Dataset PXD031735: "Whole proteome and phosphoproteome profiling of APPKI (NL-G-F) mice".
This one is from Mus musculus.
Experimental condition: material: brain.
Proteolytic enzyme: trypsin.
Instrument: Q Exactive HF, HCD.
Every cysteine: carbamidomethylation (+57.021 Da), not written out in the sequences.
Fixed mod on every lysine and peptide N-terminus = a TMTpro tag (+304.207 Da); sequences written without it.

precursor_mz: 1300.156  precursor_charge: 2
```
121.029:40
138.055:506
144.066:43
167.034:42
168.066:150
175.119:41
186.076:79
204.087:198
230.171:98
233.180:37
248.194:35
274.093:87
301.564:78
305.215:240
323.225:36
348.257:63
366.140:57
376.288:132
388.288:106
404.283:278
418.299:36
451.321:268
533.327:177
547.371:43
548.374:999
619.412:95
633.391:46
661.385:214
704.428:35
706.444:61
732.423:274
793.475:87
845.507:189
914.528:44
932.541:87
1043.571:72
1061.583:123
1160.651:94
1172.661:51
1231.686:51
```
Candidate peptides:
#1 VEQALSEVAS(+79.97)S(+79.97)LQSSAPK: 0.90
Mods: phosphorylation on S10 and phosphorylation on S11
Elemental formula: C93[13C]14H183N23[15N]4O42P2
Calculated mass: 2598.2840 Da
Bonds covered: 14 of 17
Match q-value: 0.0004
Source protein: Tetratricopeptide repeat protein 7B (Ttc7b, E9Q6P5)
Precursor neutral mass: 2598.297 Da
Order not fixed by the main ion series: S10-Q13
Annotated peaks:
tag ion	305.215
a1	376.288
b1	404.283
y1	451.321
b2	533.327
y2	548.374
y3	619.412
a3	633.391
b3	661.385
a4	704.428
y4	706.444
b4	732.423
y5	793.475
b5	845.507
b6-18	914.528
b6	932.541
b7-18	1043.571
b7	1061.583
b8	1160.651
b9	1231.686